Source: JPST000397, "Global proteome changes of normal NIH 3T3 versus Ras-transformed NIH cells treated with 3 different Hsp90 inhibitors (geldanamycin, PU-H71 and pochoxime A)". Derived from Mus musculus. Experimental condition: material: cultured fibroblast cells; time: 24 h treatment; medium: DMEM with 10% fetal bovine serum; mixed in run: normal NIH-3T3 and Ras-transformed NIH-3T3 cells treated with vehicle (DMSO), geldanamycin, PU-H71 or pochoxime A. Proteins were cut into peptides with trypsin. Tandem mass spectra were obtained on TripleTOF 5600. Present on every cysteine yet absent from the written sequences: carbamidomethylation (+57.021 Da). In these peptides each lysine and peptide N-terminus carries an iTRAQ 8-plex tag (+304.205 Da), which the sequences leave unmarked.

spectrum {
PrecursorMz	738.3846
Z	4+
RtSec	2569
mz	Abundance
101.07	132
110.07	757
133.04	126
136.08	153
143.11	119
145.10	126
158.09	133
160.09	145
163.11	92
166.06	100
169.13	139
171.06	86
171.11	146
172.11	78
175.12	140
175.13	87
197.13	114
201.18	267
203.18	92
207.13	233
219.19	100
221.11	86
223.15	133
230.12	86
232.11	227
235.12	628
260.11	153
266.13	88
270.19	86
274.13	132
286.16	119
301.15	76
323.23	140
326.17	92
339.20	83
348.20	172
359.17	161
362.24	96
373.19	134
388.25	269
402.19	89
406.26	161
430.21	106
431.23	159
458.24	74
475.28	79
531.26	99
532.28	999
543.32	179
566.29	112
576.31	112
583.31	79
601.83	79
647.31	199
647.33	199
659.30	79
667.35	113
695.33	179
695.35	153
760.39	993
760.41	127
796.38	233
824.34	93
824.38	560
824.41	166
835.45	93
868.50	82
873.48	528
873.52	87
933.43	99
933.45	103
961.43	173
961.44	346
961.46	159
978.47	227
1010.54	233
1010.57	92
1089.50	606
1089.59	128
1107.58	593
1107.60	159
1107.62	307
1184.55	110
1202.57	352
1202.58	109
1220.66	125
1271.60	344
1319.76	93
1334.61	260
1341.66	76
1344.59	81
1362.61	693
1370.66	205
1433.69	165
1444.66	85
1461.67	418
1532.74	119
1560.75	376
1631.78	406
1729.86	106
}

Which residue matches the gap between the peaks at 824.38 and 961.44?
Taking the difference yields 137.06, in agreement with histidine (H), residue mass 137.06.

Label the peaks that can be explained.
110.07 = H immonium, 133.04 = C(cam) immonium, 158.09 = y_1-NH3, 171.11 = VA internal, 175.12 = y_1, 230.12 = TGA internal, 232.11 = CV-CO internal, 235.12 = PH internal, 260.11 = CV internal, 286.16 = y_3-NH3, 348.20 = LPH internal, 359.17 = CVV internal, 406.26 = b_1, 431.23 = y_5, 532.28 = y_6, 566.29 = b_2, 601.83 = y_12-H2O++, 647.31 = y_7, 667.35 = a_3, 695.33 = b_3, 760.39 = y_8, 796.38 = a_4, 824.38 = b_4, 873.48 = y_9, 961.44 = b_5, 1010.54 = y_10, 1089.50 = b_6, 1089.59 = y_11-H2O, 1107.60 = y_11, 1184.55 = b_7-H2O, 1202.58 = b_7, 1220.66 = y_12, 1319.76 = y_13, 1334.61 = a_8, 1344.59 = b_8-H2O, 1362.61 = b_8, 1433.69 = a_9, 1444.66 = b_9-NH3, 1461.67 = b_9, 1532.74 = a_10, 1560.75 = b_10, 1631.78 = b_11

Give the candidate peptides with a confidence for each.
TCEEHQLCVVAVLPHILDTGAAGR, confident

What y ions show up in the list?
y1, y5, y6, y7, y8, y9, y10, y11, y12 and y13.

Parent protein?
Protein disulfide-isomerase A6 (Pdia6, Q922R8), residues 290 to 313.

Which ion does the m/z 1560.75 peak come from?
At m/z 1560.75 the ion is b_10, which denotes the first 10 residues (TCEEHQLCVV), charge 1+.

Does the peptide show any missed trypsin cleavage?
No, none.